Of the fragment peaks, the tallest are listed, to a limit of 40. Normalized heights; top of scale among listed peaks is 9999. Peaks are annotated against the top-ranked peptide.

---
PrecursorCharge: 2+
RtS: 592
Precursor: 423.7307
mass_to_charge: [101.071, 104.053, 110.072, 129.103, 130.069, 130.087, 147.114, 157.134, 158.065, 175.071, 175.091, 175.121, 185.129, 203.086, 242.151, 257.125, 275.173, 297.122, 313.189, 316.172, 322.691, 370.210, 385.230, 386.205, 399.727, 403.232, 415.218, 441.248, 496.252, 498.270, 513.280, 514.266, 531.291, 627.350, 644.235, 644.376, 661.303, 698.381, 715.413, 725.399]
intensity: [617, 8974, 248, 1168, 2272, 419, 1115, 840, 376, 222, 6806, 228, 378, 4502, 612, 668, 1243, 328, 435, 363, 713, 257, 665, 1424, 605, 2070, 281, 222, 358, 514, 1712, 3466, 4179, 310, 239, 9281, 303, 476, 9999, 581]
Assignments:
  147.114 y1+ +K
  275.173 y3+ +GA
  403.232 y4+ +Q
  531.291 y5+ +Q
  644.376 y6+ +I
  322.691 y6++
  715.413 y7+ +A
  203.086 b2+ +MA
  316.172 b3+ +I
  129.103 y1-H2O+
  130.087 y1-NH3+
  386.205 y4-NH3+
  514.266 y5-NH3+
  627.350 y6-NH3+
  698.381 y7-NH3+
  175.091 a2+
  415.218 p-NH3++
  157.134 AI-CO internal
  185.129 AI internal
  242.151 IQ internal
  257.125 QQ internal
  313.189 AIQ internal
  370.210 IQQ internal
  441.248 AIQQ internal
  101.071 imm. Q
  104.053 imm. M
Assignment: MAIQQGAK
Estimated confidence: 99%
PTMs: none | Cleavages seen: 6 of 7 | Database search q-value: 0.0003 | Precursor neutral mass: 845.447 Da | Order not fixed by the main ion series: G6-A7

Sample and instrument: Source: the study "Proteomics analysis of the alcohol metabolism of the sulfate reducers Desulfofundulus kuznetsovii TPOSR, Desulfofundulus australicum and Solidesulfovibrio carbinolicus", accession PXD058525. Recorded for this sample: material: cells; genotype: wild type; treatment: electron donor: methanol; dose: 20 mM; medium: sulfate basal medium with cobalt and vitamin B12; time: mid-exponential phase. The protease here was trypsin. Recorded with HCD fragmentation (instrument: Orbitrap Exploris 480).